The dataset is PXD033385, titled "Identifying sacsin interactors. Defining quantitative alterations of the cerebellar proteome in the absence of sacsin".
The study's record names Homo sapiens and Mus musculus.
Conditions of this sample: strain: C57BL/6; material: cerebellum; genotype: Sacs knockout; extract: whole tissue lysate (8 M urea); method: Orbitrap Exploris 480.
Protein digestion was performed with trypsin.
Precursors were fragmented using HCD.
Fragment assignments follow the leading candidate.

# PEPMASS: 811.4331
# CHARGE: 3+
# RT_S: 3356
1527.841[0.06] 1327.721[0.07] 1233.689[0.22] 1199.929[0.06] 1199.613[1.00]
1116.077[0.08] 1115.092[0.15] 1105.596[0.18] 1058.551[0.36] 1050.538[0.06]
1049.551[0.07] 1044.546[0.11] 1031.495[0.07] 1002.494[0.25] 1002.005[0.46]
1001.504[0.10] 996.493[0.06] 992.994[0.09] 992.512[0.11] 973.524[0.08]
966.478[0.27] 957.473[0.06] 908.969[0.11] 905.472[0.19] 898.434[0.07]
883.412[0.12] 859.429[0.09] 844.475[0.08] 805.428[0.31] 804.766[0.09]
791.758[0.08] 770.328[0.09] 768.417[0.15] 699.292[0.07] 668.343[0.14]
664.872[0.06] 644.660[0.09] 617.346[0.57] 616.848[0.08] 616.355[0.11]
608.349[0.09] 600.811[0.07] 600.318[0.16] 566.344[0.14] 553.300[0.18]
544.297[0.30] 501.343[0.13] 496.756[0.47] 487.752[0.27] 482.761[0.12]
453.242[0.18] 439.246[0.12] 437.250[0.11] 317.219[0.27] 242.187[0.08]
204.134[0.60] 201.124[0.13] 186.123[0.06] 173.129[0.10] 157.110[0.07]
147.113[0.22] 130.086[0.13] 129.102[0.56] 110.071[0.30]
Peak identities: 147.11 -> y1 | 204.13 -> y2 | 317.22 -> y3 | 501.34 -> y5 | 616.36 -> y6 | 844.48 -> y8 | 973.52 -> y9 | 1199.61 -> y11 | 600.32 -> y11^2 | 1327.72 -> y12 | 1527.84 -> y14 | 566.34 -> b5 | 768.42 -> b6 | 905.47 -> b7 | 453.24 -> b7^2 | 992.51 -> b8 | 496.76 -> b8^2 | 1105.60 -> b9 | 553.30 -> b9^2 | 1233.69 -> b10 | 617.35 -> b10^2 | 859.43 -> b14^2 | 908.97 -> b15^2 | 966.48 -> b16^2 | 1002.01 -> b17^2 | 1058.55 -> b18^2 | 1115.09 -> b19^2 | 129.10 -> y1-H2O | 130.09 -> y1-NH3 | 186.12 -> y2-H2O | 487.75 -> b8-H2O^2 | 544.30 -> b9-H2O^2 | 608.35 -> b10-H2O^2 | 957.47 -> b16-H2O^2 | 992.99 -> b17-H2O^2 | 1049.55 -> b18-H2O^2 | 805.43 -> precursor-H2O^3 | 173.13 -> internal SL-CO | 201.12 -> internal SL | 242.19 -> internal LK | 110.07 -> immonium H
Candidates, best first:
1. RPIAQW(+15.99)HSLKPEEEVDALLGK [fairly confident, 85%]
Mods: oxidation on W6
Elemental formula: C109H174N30O33
Mass error: -3.5 ppm
Bonds covered: 15 of 20
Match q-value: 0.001